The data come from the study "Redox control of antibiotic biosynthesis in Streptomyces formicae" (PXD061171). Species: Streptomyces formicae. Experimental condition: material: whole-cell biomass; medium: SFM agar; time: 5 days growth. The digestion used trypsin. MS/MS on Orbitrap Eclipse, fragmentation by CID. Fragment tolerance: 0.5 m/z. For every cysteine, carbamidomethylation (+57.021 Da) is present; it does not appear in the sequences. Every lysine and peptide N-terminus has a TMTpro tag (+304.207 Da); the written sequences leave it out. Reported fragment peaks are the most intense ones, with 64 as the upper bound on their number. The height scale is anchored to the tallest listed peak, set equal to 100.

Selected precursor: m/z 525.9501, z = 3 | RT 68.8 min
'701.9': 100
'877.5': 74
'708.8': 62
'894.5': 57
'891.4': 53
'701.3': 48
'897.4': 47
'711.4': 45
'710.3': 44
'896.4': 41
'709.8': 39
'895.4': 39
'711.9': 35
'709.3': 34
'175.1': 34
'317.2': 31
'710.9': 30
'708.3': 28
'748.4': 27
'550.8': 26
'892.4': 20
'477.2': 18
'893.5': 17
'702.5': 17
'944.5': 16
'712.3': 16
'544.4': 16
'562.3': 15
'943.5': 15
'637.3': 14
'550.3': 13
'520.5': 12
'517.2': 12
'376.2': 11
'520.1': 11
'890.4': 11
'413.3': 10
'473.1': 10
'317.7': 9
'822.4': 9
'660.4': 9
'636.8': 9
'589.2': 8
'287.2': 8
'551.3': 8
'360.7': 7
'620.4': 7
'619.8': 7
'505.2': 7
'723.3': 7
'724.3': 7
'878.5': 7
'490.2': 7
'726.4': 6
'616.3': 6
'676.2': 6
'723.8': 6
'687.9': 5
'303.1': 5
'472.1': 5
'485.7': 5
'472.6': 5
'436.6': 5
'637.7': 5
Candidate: GDRPWAVWER
Posterior probability: 90%
Elemental formula: C66[13C]7H107N19[15N]2O18; Calculated mass: 1574.8279 Da; Precursor mass error: +0.4 ppm; Intensity explained: 18%; Bond coverage: 7 of 9; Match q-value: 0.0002; Precursor neutral mass: 1574.828 Da; Order not shown by the fragments: G1-D2, P4-W5
Fragment annotation:
175.1	y1
287.2	y2-NH3
317.2	b3²⁺
473.1	y3-NH3
477.2	b2
490.2	y3
520.1	precursor-H2O³⁺
550.8	y8²⁺
589.2	y4
616.3	b3-NH3
637.3	b8²⁺
660.4	y5
701.3	b9²⁺
943.5	y7